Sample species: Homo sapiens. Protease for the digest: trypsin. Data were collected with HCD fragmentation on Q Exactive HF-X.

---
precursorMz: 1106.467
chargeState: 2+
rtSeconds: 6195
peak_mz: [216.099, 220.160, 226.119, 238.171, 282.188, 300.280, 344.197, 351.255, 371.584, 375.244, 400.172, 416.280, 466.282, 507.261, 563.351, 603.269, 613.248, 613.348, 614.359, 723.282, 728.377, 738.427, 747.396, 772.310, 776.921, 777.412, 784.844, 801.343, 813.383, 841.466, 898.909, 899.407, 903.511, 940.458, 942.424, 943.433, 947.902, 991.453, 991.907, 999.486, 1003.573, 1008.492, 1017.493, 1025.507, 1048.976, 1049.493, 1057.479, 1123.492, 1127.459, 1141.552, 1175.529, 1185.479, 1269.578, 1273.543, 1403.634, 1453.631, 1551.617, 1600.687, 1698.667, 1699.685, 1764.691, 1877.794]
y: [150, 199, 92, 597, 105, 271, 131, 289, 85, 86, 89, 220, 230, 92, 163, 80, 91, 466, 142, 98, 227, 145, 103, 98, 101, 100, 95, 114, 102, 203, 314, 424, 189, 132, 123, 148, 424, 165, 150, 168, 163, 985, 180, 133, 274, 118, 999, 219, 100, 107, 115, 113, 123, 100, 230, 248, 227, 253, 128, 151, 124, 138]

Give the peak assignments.
1057.479,precursor-H3PO4++
238.171,y2+
613.348,y5+
947.902,y16-H3PO4++
351.255,y3+
466.282,y4+
728.377,y6+
1551.617,y13-H3PO4+
416.280,b4+
1123.492,y9+
841.466,y7+
220.160,b2+
563.351,b5+
1699.685,y14-H3PO4+ iso1
1025.507,y9-H3PO4+
344.197,int. PVF
1698.667,y14-H3PO4+
1269.578,y11-H3PO4+
747.396,b7-H3PO4+

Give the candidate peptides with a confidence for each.
K[Label:2H(4)]SPVFS[Phospho]DEDS[Phospho]DLDFDISK[Label:2H(4)]
Confidence: 0.99
Alternative assignments: n/a

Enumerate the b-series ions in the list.
b2, b4 and b5.